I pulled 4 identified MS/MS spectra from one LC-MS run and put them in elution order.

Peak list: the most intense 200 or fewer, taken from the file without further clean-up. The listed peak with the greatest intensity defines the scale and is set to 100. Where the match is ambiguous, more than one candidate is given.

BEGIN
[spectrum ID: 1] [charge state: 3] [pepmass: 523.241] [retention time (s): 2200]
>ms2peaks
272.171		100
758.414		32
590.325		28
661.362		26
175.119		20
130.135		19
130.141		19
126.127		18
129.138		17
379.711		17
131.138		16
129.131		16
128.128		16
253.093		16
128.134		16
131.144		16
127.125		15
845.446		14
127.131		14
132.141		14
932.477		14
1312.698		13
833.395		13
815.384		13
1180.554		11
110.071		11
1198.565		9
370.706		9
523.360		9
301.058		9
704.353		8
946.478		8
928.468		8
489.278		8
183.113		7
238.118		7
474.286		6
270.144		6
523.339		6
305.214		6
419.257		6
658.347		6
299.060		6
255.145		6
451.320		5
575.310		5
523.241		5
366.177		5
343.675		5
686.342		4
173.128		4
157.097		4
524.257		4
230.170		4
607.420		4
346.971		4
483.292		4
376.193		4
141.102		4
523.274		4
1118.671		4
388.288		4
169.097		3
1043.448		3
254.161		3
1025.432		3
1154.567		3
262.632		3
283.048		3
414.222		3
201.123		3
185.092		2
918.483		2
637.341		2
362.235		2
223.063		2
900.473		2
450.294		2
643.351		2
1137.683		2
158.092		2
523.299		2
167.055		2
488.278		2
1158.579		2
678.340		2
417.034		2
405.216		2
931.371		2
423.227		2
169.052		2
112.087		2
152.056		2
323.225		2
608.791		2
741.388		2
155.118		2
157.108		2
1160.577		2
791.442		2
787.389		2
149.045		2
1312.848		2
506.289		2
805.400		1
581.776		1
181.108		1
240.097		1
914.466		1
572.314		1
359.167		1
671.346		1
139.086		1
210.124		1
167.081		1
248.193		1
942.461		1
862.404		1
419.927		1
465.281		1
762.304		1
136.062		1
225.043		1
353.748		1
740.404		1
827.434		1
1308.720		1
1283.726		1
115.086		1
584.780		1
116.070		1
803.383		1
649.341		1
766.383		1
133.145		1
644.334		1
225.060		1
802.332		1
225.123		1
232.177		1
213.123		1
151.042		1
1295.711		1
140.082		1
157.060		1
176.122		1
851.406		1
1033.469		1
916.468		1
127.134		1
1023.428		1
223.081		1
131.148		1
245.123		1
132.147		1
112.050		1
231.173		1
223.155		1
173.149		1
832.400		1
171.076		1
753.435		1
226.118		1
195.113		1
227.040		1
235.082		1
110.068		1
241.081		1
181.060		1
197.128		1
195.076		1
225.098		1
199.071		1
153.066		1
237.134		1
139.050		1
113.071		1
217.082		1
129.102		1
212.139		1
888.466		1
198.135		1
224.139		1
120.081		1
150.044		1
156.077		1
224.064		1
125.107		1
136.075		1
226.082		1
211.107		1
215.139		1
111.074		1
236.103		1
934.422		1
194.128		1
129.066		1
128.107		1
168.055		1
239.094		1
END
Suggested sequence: [+304.2071]-GGSS[+79.9663]EELHDPR (prob. 95%); alternatively [+304.2071]-GGS[+79.9663]SEELHDPR (prob. 5%)
Localization is not certain.
Fragment ions for the leading candidate: 110.071 imm H, 111.074 imm H iso1, 112.087 imm R-NH3, 126.127 reporter ion, 127.125 reporter ion, 127.131 reporter ion, 127.134 reporter ion, 128.128 reporter ion, 128.134 reporter ion, 129.131 reporter ion, 129.138 reporter ion, 130.135 reporter ion, 130.141 reporter ion, 131.138 reporter ion, 131.144 reporter ion, 131.148 reporter ion, 132.141 reporter ion, 132.147 reporter ion, 133.145 reporter ion, 157.108 y1-H2O, 158.092 y1-NH3, 175.119 y1, 176.122 y1 iso1, 254.161 y2-H2O, 255.145 y2-NH3, 262.632 y4^2, 272.171 y2, 305.214 whole tag, 362.235 b1, 366.177 internal LHD, 419.257 b2, 488.278 b3-H2O, 506.289 b3, 523.241 precursor^3, 575.310 b4-H3PO4, 637.341 y5, 704.353 b5-H3PO4, 766.383 y6, 802.332 b5, 833.395 b6-H3PO4, 931.371 b6, 946.478 b7-H3PO4, 1198.565 b9-H3PO4

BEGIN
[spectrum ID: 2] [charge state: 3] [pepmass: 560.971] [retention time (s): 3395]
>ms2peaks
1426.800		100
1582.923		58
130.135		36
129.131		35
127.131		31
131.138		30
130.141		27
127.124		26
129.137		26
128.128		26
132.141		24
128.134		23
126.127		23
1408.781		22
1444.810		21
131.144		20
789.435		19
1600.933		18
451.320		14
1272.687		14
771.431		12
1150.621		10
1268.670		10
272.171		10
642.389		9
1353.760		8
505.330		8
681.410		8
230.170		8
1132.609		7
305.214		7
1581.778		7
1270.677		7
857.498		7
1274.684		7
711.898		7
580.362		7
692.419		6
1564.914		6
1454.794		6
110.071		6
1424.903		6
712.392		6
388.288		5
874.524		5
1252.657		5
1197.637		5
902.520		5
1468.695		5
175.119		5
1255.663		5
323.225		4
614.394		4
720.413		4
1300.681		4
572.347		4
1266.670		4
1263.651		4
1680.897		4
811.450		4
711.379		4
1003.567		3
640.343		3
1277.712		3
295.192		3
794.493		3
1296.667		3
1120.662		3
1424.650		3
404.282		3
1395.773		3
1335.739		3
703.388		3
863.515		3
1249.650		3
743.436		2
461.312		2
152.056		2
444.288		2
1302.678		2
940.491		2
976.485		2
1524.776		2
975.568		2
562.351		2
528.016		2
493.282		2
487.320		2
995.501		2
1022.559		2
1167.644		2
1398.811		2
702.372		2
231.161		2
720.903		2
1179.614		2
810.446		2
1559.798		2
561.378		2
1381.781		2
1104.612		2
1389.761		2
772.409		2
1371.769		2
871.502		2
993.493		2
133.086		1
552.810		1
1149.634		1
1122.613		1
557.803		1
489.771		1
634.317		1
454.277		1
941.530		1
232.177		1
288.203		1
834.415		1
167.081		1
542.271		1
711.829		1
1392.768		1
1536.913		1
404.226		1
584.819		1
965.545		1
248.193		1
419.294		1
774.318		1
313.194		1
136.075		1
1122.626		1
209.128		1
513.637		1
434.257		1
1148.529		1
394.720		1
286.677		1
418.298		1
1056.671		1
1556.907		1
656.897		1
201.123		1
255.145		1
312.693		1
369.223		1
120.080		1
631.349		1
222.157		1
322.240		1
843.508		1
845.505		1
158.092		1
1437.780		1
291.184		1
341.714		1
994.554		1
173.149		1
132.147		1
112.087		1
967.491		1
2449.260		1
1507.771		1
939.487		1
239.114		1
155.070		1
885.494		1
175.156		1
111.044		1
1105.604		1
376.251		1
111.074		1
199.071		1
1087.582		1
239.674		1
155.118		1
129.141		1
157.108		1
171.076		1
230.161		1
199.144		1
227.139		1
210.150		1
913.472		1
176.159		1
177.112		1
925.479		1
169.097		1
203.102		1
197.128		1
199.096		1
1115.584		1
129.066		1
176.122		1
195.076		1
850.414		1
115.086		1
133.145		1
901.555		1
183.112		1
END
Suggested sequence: [+304.2071]-RQMS[+79.9663]LTEK[+304.2071] (prob. 99%)
Fragment ions: 112.087 imm R-NH3, 126.127 reporter ion, 127.124 reporter ion, 127.131 reporter ion, 128.128 reporter ion, 128.134 reporter ion, 129.131 reporter ion, 129.137 reporter ion, 129.141 reporter ion, 130.135 reporter ion, 130.141 reporter ion, 131.138 reporter ion, 131.144 reporter ion, 132.141 reporter ion, 132.147 reporter ion, 133.145 reporter ion, 231.161 b1^2, 286.677 b2-NH3^2, 295.192 b2^2, 305.214 whole tag, 451.320 y1, 461.312 b1, 542.271 b6-H2O^2, 562.351 y2-H2O, 572.347 b2-NH3, 580.362 y2, 681.410 y3, 692.419 a3, 703.388 b3-NH3, 720.413 b3, 789.435 b4-H3PO4, 794.493 y4, 863.515 y5-H3PO4, 902.520 b5-H3PO4, 994.554 y6-H3PO4, 1003.567 b6-H3PO4, 1122.613 y7-H3PO4, 1132.609 b7-H3PO4, 1680.897 precursor

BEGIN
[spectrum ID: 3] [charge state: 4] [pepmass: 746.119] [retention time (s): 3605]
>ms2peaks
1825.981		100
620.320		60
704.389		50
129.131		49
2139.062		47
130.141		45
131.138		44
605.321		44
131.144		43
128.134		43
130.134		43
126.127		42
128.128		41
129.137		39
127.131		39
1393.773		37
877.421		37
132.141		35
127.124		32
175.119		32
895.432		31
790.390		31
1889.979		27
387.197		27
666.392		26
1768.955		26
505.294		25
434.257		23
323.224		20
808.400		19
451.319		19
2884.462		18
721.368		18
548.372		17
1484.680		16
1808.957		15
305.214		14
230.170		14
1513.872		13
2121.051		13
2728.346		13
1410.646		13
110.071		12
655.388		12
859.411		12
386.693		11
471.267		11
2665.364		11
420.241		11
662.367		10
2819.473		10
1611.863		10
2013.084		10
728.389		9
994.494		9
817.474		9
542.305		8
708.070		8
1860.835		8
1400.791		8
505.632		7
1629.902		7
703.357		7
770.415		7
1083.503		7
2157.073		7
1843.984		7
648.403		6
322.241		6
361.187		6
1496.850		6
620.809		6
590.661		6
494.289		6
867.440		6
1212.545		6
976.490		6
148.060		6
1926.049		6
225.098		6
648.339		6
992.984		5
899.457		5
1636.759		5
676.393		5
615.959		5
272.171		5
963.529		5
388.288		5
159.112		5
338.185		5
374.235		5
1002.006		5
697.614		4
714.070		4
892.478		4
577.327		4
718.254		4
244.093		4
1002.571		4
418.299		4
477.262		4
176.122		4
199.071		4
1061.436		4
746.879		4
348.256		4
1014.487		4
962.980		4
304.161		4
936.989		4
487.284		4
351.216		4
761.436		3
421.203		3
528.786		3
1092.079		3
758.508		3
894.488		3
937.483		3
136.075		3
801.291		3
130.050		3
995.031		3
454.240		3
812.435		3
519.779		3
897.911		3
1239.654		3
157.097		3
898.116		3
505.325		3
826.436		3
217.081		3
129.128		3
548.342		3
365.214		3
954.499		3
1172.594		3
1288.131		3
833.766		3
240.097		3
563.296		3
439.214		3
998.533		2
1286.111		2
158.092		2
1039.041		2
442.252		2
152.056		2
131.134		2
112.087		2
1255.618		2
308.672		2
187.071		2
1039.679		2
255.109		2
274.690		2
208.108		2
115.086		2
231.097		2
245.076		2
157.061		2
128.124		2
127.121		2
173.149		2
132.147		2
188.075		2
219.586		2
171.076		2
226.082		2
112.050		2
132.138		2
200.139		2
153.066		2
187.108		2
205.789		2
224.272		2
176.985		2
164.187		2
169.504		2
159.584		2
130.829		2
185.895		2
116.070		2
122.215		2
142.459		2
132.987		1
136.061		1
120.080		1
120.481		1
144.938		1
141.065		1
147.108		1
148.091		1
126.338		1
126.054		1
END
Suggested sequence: [+304.2071]-EADTSSVGGM[+15.9949]DIELNRK[+304.2071]S[+79.9663]PDR (prob. 99%)
Fragment ions: 112.087 imm R-NH3, 126.127 reporter ion, 127.121 reporter ion, 127.124 reporter ion, 127.131 reporter ion, 128.124 reporter ion, 128.128 reporter ion, 128.134 reporter ion, 129.128 reporter ion, 129.131 reporter ion, 129.137 reporter ion, 130.134 reporter ion, 130.141 reporter ion, 131.134 reporter ion, 131.138 reporter ion, 131.144 reporter ion, 132.138 reporter ion, 132.141 reporter ion, 132.147 reporter ion, 158.092 y1-NH3, 175.119 y1, 176.122 y1 iso1, 305.214 whole tag, 387.197 y3, 434.257 b1, 487.284 b2-H2O, 505.294 b2, 620.320 b3, 703.357 b4-H2O, 721.368 b4, 790.390 b5-H2O, 808.400 b5, 867.440 a6, 877.421 b6-H2O, 895.432 b6, 898.116 b19^3, 976.490 b7-H2O, 994.494 b7, 995.031 y15-H3PO4^2, 1400.791 y9-H3PO4, 1513.872 y10-H3PO4, 1611.863 y10, 1889.979 y14-H3PO4

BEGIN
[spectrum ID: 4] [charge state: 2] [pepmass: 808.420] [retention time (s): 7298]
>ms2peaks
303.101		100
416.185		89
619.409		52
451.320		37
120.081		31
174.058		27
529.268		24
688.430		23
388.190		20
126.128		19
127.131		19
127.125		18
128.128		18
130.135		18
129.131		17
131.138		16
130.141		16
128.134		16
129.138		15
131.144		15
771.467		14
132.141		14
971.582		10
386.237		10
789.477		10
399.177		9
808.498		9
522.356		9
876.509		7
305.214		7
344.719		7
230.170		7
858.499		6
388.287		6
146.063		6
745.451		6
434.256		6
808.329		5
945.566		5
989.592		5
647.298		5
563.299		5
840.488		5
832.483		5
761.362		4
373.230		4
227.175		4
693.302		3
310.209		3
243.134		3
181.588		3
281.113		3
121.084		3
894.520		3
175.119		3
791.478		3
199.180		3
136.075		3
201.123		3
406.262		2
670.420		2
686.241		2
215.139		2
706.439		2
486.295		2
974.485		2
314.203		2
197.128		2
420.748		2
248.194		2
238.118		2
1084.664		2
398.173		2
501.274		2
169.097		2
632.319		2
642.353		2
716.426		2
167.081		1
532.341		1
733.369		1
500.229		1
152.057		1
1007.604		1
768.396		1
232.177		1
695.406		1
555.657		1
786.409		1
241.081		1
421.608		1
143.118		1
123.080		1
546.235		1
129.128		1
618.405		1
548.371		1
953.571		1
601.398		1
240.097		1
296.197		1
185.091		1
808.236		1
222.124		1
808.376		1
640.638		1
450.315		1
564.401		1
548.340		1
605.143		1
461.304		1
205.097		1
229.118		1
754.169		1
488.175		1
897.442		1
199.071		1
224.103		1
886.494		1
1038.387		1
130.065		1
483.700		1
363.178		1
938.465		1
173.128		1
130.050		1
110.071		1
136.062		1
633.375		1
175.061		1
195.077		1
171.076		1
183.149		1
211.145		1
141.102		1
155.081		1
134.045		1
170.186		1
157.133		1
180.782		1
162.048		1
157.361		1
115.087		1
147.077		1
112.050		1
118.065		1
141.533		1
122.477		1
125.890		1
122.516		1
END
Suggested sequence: [+42.0106]-MELILSTS[+79.9663]PAK[+304.2071] (prob. 99%)
Fragment ions: 126.128 reporter ion, 127.125 reporter ion, 127.131 reporter ion, 128.128 reporter ion, 128.134 reporter ion, 129.128 reporter ion, 129.131 reporter ion, 129.138 reporter ion, 130.135 reporter ion, 130.141 reporter ion, 131.138 reporter ion, 131.144 reporter ion, 132.141 reporter ion, 141.102 internal PA-CO, 146.063 a1, 169.097 internal PA, 173.128 internal LS-CO, 174.058 b1, 175.061 b1 iso1, 199.180 internal LI-CO, 201.123 internal LS, 215.139 internal EL-CO, 227.175 internal LI, 243.134 internal EL, 303.101 b2, 305.214 whole tag, 388.190 a3, 398.173 b3-H2O, 416.185 b3, 451.320 y1, 501.274 a4, 522.356 y2, 529.268 b4, 601.398 y3-H2O, 619.409 y3, 642.353 b5, 688.430 y4-H3PO4, 768.396 y4-H2O, 786.409 y4, 789.477 y5-H3PO4, 876.509 y6-H3PO4, 974.485 y6, 989.592 y7-H3PO4

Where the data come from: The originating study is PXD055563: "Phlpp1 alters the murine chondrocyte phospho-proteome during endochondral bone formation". The sample was prepared from Mus musculus. The study asks whether the phosphatases Phlpp1 and Phlpp2 regulate endochondral ossification and how their loss changes chondrocyte signaling. Chondrocytes from wild type, Phlpp1-/-, Phlpp2-/- and Phlpp1/2 double knockout mice were profiled by TMTpro-multiplexed total and phospho-proteomics, alongside transcriptomics. Sample details: material: chondrocytes; extract: phosphopeptide enriched (Fe-NTA); fraction: 11. Cleavage enzyme: trypsin. Recorded on Orbitrap Fusion Lumos.